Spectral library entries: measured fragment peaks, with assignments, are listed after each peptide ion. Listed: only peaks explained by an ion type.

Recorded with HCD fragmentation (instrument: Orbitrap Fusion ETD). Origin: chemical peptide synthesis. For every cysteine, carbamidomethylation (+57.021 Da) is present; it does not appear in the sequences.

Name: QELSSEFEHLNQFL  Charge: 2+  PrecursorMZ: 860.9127
-----
101.071  23.1 <a1>
110.071  13.6 <imm(H)>
120.081  87.9 <imm(F)>
132.102  13.7 <y1>
230.113  53.7 <a2>
240.097  40.5 <b2-H2O>
241.080  24.8 <b2-NH3>
243.110  25.3 <internal-NQ>
258.108  100.0 <b2>
279.170  43.8 <y2>
353.181  28.4 <b3-H2O>
354.165  38.6 <b3-NH3>
371.192  39.0 <b3>
389.219  16.9 <y3-H2O>
441.196  26.1 <b4-NH3>
535.234  24.1 <b9-H2O++>
591.770  16.4 <b10-H2O++>
648.795  40.2 <b11-H2O++>
656.298  15.6 <b6-H2O>
712.824  81.7 <b12-H2O++>
771.415  31.6 <y6>
786.354  18.6 <b13-H2O++>
851.911  41.5 <parent-H2O++>
932.394  20.2 <b8-H2O>
1047.535  17.7 <y8>
1069.459  11.9 <b9-H2O>
1070.444  17.9 <b9-NH3>
1176.561  13.3 <y9>
1183.530  14.2 <b10-NH3>
1263.601  23.9 <y10>
1297.571  30.3 <b11-NH3>
1314.589  18.6 <b11>
1333.607  15.0 <y11-NH3>
1350.635  43.1 <y11>
1425.644  27.1 <b12-NH3>
1426.628  11.9 <b12-NH3 iso1>
1463.706  21.2 <y12>
-----
Estimated confidence: near certain

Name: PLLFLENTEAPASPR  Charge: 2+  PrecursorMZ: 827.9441
-----
120.081  4.4 <imm(F)>
175.119  3.4 <y1>
183.149  53.9 <a2>
185.092  2.4 <internal-SP>
211.144  100.0 <b2>
227.175  3.8 <internal-LL>
231.097  3.4 <internal-TE>
233.165  9.7 <internal-LF-CO>
243.134  2.8 <internal-LE>
255.145  4.5 <y2-NH3>
261.159  15.8 <internal-LF>
272.172  15.6 <y2>
324.227  73.4 <b3>
359.204  7.8 <y3>
374.243  6.2 <internal-LLF>
390.201  3.4 <internal-FLE>
430.240  2.3 <y4>
443.301  25.2 <a4>
471.296  35.9 <b4>
510.262  5.3 <y5-NH3>
527.293  53.1 <y5>
556.386  10.5 <a5>
584.381  11.3 <b5>
598.330  38.8 <y6>
657.328  2.3 <y12-H2O++>
685.426  3.7 <a6>
713.428  11.3 <b6>
727.371  25.0 <y7>
818.936  5.0 <parent-H2O++>
819.431  7.5 <parent-NH3++>
925.443  7.9 <y9-NH3>
928.511  3.1 <b8>
942.464  53.5 <y9>
1040.523  2.3 <b9-NH3>
1053.503  12.4 <y10-H2O>
1071.505  76.4 <y10>
1128.596  3.1 <b10>
1184.589  59.4 <y11>
1313.645  2.9 <y12-H2O>
1314.644  4.3 <y12-H2O iso1>
1331.658  59.2 <y12>
1444.743  26.5 <y13>
1557.825  2.9 <y14>
-----
Estimated confidence: near certain

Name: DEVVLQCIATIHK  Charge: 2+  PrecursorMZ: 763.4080
-----
110.071  4.2 <imm(H)>
129.102  22.2 <y1-H2O>
147.113  10.8 <y1>
201.123  28.1 <internal-EV-CO>
211.108  12.9 <internal-EV-H2O>
217.081  14.8 <a2>
229.118  9.8 <internal-EV>
242.149  4.3 <internal-LQ>
245.076  85.7 <b2>
266.160  9.2 <y2-H2O>
284.171  30.9 <y2>
316.149  4.1 <a3>
344.144  100.0 <b3>
397.257  4.2 <y3>
443.213  39.0 <b4>
477.249  9.1 <y8-NH3++>
498.303  17.1 <y4>
542.301  12.1 <y9++>
569.341  18.6 <y5>
591.839  8.4 <y10++>
641.365  4.2 <y11++>
682.421  13.3 <y6>
754.400  7.1 <parent-H2O++>
842.451  43.7 <y7>
952.500  7.4 <y8-H2O>
953.480  22.8 <y8-NH3>
970.513  46.4 <y8>
1083.596  77.1 <y9>
1182.661  33.0 <y10>
-----
Estimated confidence: near certain

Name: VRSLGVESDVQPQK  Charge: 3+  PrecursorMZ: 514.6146
-----
101.071  6.7 <imm(Q)>
102.055  22.7 <imm(E)>
120.080  6.8 <b2-NH3++>
129.102  16.1 <y1-H2O>
130.086  7.9 <y1-NH3>
147.112  13.5 <y1>
173.128  2.1 <internal-SL-CO>
201.123  2.2 <internal-SL>
203.066  6.8 <internal-SD>
226.118  20.9 <internal-QP>
228.134  4.6 <internal-VQ>
239.149  2.2 <b2-NH3>
257.161  4.6 <b5++>
258.144  4.7 <y2-NH3>
275.170  5.1 <y2>
306.694  3.8 <b6++>
354.215  2.1 <y3-H2O>
357.220  6.5 <internal-RSL>
371.216  6.0 <b7++>
372.223  100.0 <y3>
456.290  7.7 <b4>
463.239  5.1 <b9-H2O++>
472.243  5.8 <b9++>
482.277  12.5 <y4-H2O>
483.255  21.6 <y4-NH3>
500.282  14.1 <y4>
508.608  4.0 <parent-H2O+++>
584.387  31.0 <a6>
599.351  25.9 <y5>
612.382  91.3 <b6>
697.347  2.0 <y6-NH3>
713.430  6.3 <a7>
714.375  22.2 <y6>
741.424  36.2 <b7>
784.379  2.3 <y7-NH3>
801.409  59.6 <y7>
828.454  2.2 <b8>
912.442  16.7 <y8-H2O>
925.464  6.0 <b9-H2O>
930.450  18.2 <y8>
943.484  36.3 <b9>
1042.543  5.9 <b10>
1170.606  5.5 <b11>
-----
Estimated confidence: near certain